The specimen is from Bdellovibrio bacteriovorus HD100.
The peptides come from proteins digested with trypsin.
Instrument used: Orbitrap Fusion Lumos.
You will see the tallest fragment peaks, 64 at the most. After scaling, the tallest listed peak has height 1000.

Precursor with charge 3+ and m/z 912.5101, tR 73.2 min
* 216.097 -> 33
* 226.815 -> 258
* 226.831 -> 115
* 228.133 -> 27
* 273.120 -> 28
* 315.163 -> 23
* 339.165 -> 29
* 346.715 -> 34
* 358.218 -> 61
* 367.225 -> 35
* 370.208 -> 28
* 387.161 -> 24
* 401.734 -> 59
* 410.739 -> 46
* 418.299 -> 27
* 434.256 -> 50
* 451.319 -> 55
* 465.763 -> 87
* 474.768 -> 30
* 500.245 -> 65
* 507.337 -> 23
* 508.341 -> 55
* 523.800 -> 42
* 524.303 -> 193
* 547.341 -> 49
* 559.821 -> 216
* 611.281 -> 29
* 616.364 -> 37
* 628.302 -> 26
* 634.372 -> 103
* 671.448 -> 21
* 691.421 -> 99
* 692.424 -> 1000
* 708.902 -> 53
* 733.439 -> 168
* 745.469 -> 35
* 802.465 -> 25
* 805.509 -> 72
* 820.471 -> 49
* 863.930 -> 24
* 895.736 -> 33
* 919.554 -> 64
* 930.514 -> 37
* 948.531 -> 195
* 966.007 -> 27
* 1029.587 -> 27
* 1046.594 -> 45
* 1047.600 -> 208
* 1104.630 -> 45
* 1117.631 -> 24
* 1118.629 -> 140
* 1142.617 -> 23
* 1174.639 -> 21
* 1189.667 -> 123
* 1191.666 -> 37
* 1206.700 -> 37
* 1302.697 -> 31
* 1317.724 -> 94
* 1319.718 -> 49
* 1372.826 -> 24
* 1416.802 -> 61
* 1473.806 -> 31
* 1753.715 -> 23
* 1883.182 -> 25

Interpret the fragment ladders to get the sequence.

Charge 3+ and m/z 912.5101 put the neutral mass of the precursor at 2734.508 Da.

Here is the y series, read from the C-terminus and starting from water plus a proton (19.018):
y1 451.319: +432.301 = K(+304.21)
y2 508.341: +57.022 = G
y4 692.424: +184.083 = tentatively P + S, order unknown
y5 805.509: +113.085 = L/I
y6 919.554: +114.045 = N
y8 1104.630: +185.076 = tentatively A + N, or G + Q, order unknown
y9 1191.666: +87.036 = S
y? 1319.718: +128.052 = tentatively Q, or A + G, order unknown
Interval from the last y ion to the full peptide (MH+): 1415.80 = residues not identified by this step

Reading the b ions from the N-terminus, with a proton (1.007) as the start:
b1 434.256: +433.249 = E with the terminal +304.21
b2 547.341: +113.085 = L/I
b3 634.372: +87.031 = S
b4 733.439: +99.067 = V
b5 820.471: +87.032 = S
b6 948.531: +128.060 = Q
b7 1047.600: +99.069 = V
b8 1118.629: +71.029 = A
b9 1189.667: +71.038 = A
b10 1317.724: +128.057 = Q
b11 1416.802: +99.078 = V
b12 1473.806: +57.004 = G

Given the precursor mass, the b ion at 1473.806 and the y ion at 1191.666 break bonds that are 71.05 apart: A

Together the steps give (tmtpro)-ELSVSQVAAQVGAS[185.076]NL[184.083]GK(tmtpro), with each open stretch written as its mass. Leu and Ile weigh the same, so both are written L.

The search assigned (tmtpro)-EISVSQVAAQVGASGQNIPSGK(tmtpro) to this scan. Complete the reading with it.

185.076: GQ, 185.080 by calculation
184.083: PS, 184.085 by calculation
Its calculated mass is 2734.511 Da, and the precursor gives 2734.508.

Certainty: 99%
Ion assignments: {"y1": 451.319, "y2": 508.341, "y4": 692.424, "y4++": 346.715, "y5": 805.509, "y6": 919.554, "y7++": 524.303, "y8": 1104.630, "y9": 1191.666, "y11": 1319.718, "b1": 434.256, "b2": 547.341, "b3": 634.372, "b4": 733.439, "b5": 820.471, "b6": 948.531, "b7": 1047.600, "b8": 1118.629, "b9": 1189.667, "b10": 1317.724, "b11": 1416.802, "b12": 1473.806, "y9-NH3": 1174.639, "y11-NH3": 1302.697, "y21-H2O++": 1142.617, "b3-H2O": 616.364, "b5-H2O": 802.465, "b6-H2O": 930.514, "b7-H2O": 1029.587, "internal SQ": 216.097, "internal QV": 228.133, "internal SGQ": 273.120, "internal VSQ": 315.163, "internal QVAA": 370.208, "internal SGQN": 387.161}